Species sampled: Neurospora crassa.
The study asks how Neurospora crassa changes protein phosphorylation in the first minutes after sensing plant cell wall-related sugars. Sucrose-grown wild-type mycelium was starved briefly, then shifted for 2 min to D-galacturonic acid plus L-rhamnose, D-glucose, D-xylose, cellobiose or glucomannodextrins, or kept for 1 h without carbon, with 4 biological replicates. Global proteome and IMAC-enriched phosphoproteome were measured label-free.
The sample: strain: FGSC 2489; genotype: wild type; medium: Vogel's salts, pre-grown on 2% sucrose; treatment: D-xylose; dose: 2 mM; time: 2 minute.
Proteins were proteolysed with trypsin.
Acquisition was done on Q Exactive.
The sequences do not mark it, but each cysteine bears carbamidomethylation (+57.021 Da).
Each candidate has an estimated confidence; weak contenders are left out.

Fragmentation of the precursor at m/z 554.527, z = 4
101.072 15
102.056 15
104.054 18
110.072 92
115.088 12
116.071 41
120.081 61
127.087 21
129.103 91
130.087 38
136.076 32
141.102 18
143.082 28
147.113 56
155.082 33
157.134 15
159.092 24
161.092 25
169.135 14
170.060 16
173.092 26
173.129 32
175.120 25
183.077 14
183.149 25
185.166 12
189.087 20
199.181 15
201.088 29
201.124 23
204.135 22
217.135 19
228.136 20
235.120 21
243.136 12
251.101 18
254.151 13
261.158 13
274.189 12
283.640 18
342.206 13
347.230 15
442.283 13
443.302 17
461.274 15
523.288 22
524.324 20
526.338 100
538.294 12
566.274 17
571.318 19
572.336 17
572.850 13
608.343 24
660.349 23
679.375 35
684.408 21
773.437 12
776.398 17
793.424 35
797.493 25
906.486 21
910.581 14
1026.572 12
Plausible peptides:
  VGPPHDHGNFMGPVIHAASFK | 90%
Theoretical neutral mass: 2214.0793 Da | Share of listed intensity explained: 28% | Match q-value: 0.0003 | Protein match: Multifunctional fusion protein (NCU03076, Q7SDT4) | Precursor neutral mass: 2214.079 Da | Stretches of unproven order: V1-P3, P4-M11, G12-V14, A17-F20
Identified fragments:
101.072 15 none
102.056 15 none
104.054 18 imm(M)
110.072 92 imm(H)
115.088 12 none
116.071 41 none
120.081 61 imm(F)
127.087 21 none
129.103 91 a2
130.087 38 y1-NH3
136.076 32 none
141.102 18 none
143.082 28 none
147.113 56 y1
155.082 33 none
157.134 15 none
159.092 24 none
161.092 25 none
169.135 14 none
170.060 16 none
173.092 26 none
173.129 32 none
175.120 25 none
183.077 14 none
183.149 25 none
185.166 12 none
189.087 20 none
199.181 15 none
201.088 29 none
201.124 23 none
204.135 22 none
217.135 19 none
228.136 20 none
235.120 21 none
243.136 12 none
251.101 18 none
254.151 13 b3
261.158 13 none
274.189 12 none
283.640 18 none
342.206 13 none
347.230 15 none
442.283 13 none
443.302 17 none
461.274 15 none
523.288 22 y5
524.324 20 none
526.338 100 none
538.294 12 none
566.274 17 none
571.318 19 none
572.336 17 none
572.850 13 none
608.343 24 none
660.349 23 y6
679.375 35 none
684.408 21 none
773.437 12 y7
776.398 17 none
793.424 35 none
797.493 25 none
906.486 21 none
910.581 14 none
1026.572 12 y10